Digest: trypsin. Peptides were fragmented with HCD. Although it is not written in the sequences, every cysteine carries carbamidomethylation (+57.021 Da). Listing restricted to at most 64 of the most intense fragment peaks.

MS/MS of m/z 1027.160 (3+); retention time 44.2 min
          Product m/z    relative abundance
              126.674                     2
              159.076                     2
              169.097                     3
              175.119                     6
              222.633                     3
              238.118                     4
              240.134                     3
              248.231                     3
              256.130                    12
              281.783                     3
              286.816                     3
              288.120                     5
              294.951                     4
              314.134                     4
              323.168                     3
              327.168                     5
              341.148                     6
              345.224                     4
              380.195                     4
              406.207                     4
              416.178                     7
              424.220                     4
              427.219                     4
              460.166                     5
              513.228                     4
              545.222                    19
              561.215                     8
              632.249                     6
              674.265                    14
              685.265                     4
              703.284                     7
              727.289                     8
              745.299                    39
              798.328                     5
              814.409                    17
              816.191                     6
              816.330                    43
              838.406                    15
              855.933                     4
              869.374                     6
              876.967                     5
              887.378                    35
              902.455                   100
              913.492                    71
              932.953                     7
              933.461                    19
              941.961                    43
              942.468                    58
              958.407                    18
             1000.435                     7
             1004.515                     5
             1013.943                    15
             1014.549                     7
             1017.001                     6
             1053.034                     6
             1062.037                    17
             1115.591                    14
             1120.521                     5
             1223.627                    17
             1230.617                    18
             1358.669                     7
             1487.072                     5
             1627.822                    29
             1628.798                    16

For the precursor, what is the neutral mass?
Computed: 3078.458 Da. Method: (m/z − 1.00728) × 3.

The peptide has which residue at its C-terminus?
R = arginine.

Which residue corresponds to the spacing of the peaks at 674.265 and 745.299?
Measured gap 71.034 versus residue mass 71.037: a match to alanine (A).

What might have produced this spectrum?
[+42.0106]-ATSGGEEAAAAAPAPGTPATGADTTPGWEVAVR
Confidence in the match: 99%
Close rivals: none in contention

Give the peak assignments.
159.076 int(GT)
169.097 int(AP)
175.119 y1
238.118 int(PGT-H2O)
240.134 int(AAP)
256.130 int(PGT)
288.120 int(ADT)
327.168 int(APGT)
341.148 b4-H2O
345.224 y3
416.178 b5
424.220 int(PAPGT)
513.228 int(PATGAD)
545.222 b6
674.265 b7
727.289 b8-H2O
745.299 b8
798.328 b9-H2O
814.409 y16(2+)
816.330 b9
855.933 y17-H2O(2+)
869.374 b10-H2O
887.378 b10
913.492 y8
932.953 y19-H2O(2+)
933.461 y19-NH3(2+)
941.961 y19(2+)
942.468 y19(2+) 13C
958.407 b11
1014.549 y9
1017.001 y21-H2O(2+)
1053.034 y22-NH3(2+)
1115.591 y10
1230.617 y11
1358.669 y13
1627.822 y16

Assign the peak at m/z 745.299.
The annotation at m/z 745.299 is b8, which stands for the first 8 residues (ATSGGEEA), charge 1+.

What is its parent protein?
E3 ubiquitin-protein ligase UBR4 (UBR4, Q5T4S7), residues 2 to 34.

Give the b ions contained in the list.
b5, b6, b7, b8, b9, b10 and b11.